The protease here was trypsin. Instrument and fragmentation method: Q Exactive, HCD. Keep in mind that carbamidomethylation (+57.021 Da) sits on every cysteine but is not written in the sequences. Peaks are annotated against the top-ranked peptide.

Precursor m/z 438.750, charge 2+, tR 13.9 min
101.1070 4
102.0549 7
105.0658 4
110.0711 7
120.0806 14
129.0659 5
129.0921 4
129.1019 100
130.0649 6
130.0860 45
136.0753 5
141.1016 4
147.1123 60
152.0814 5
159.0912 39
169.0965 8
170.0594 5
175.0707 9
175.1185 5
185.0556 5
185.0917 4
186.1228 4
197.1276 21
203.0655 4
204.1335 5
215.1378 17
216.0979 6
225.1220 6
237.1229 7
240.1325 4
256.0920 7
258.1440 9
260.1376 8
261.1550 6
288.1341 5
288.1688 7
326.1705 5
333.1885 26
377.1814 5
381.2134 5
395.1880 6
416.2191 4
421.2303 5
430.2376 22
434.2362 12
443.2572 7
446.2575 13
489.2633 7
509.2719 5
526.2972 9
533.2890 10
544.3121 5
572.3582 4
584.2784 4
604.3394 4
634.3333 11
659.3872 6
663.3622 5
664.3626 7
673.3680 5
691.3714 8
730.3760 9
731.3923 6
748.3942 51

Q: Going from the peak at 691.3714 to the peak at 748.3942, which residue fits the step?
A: Subtraction gives 57.0228, which matches the residue mass of glycine (G) (57.0215).

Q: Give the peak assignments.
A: y1-H2O = 129.10, y1 = 147.11, y7 = 748.39, y1-NH3 = 130.09, immonium W = 159.09, y2 = 333.19, precursor-NH3^2+ = 430.24, int(LT-H2O) = 197.13, int(LT) = 215.14, y3 = 434.24, b7 = 730.38, b6-H2O = 526.30, int(SGL) = 258.14, y6 = 691.37, b2-NH3 = 169.10, int(TW-CO) = 260.14, b5 = 443.26, b6 = 544.31, y6-H2O = 673.37, int(TW) = 288.13, y3-H2O = 416.22, a1 = 101.11, y5 = 604.34, b2 = 186.12, int(SGL-H2O) = 240.13

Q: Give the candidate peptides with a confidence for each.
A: KGSGLTWK
Confidence: very strong, 99%
Close rivals: none in contention

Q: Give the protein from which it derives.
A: Serotransferrin-1 (tf1, P80426), residues 436 to 443 (not unique: other genes encoding it, 4).